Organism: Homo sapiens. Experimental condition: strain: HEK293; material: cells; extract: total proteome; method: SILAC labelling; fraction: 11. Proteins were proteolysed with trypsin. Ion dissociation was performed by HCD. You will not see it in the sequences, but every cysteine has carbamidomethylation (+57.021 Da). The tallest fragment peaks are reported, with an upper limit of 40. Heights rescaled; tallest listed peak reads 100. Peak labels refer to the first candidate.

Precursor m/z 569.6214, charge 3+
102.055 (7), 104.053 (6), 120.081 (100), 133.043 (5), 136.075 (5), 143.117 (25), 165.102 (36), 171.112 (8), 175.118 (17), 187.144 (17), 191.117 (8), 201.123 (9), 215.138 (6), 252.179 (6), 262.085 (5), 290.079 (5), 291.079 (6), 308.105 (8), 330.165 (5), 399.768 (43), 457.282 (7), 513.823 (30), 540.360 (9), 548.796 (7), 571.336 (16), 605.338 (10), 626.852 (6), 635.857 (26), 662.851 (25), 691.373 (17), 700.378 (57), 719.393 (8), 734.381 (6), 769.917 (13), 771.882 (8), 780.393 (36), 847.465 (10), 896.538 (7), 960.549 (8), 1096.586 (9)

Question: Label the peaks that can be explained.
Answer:
imm. E	102.055
imm. F	120.081
imm. C(cam)	133.043
y(1)	175.118
internal-CE-CO	262.085
internal-CE	290.079
b(2)	308.105
y(6)++	399.768
y(7)++	457.282
y(8)++	513.823
y(4)-NH3	540.360
y(9)++	571.336
y(10)-H2O++	626.852
y(10)++	635.857
y(11)-H2O++	691.373
y(11)++	700.378
y(12)-NH3++	771.882
y(12)++	780.393

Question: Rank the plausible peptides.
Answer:
1) FCEEDIDQILLRR | 99%

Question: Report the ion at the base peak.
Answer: Ion imm. F is the peak at m/z 120.081: the immonium ion of phenylalanine.

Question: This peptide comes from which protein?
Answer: Chromodomain-helicase-DNA-binding protein 7 (CHD7, Q9P2D1), residues 1482 to 1494; number of other genes with the same peptide: 2.

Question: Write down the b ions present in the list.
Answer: b2.